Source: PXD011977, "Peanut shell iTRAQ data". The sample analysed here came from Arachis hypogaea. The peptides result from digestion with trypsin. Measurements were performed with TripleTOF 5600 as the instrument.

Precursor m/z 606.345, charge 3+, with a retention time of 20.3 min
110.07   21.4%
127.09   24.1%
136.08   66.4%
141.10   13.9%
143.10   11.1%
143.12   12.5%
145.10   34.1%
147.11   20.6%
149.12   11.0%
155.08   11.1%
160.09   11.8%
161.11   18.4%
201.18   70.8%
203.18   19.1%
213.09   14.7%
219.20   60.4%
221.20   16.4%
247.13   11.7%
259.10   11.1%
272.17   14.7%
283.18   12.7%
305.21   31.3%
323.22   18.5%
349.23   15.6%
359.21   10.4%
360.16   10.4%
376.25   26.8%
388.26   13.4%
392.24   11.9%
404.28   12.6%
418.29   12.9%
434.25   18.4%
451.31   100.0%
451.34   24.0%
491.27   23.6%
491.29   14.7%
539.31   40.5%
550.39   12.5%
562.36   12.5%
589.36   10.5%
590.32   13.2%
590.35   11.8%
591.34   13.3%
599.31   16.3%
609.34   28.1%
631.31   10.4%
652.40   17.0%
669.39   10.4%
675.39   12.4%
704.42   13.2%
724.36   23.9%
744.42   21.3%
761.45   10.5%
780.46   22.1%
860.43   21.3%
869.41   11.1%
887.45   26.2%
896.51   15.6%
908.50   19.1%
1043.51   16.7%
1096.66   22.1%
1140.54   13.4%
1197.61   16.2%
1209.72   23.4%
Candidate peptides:
* (itraq8)-AYLQQPDFVK(itraq8) [0.99]
Modified residues: an iTRAQ 8-plex tag on the N-terminus and an iTRAQ 8-plex tag on K10 | Formula: C71[13C]14H133N19[15N]2O22 | Monoisotopic mass: 1816.0344 Da | Intensity explained: 24% | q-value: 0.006 | Observed mass: 1816.013 Da
Explained peaks:
- y1, 451.31
- immonium Y, 136.08
- b2, 539.31
- b1, 376.25
- b4, 780.46
- b5, 908.50
- b3, 652.40
- y3++, 349.23
- y2, 550.39